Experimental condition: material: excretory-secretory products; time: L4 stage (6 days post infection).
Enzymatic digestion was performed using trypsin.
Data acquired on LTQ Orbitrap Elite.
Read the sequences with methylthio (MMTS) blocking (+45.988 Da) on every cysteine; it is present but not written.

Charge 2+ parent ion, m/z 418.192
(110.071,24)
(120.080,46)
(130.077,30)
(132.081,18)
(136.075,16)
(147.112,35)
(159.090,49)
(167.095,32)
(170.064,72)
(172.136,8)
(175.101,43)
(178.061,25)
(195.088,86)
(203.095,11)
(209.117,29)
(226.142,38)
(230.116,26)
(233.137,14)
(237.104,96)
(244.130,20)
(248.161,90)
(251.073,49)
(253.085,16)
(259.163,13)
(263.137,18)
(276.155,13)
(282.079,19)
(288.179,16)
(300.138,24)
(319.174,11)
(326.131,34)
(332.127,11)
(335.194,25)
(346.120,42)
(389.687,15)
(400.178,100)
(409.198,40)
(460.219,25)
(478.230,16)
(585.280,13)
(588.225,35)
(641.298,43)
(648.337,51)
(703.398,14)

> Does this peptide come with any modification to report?
No, none to report.

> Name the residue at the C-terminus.
That is lysine (K).

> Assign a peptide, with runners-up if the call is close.
GHMFDTK (98%)

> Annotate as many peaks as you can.
y1	147.112
y2	248.161
y5	641.298
y6++	389.687
b2	195.088
b3	326.131
b4++	237.104
b5	588.225
a2	167.095
immonium H	110.071
immonium F	120.080

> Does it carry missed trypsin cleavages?
It has none.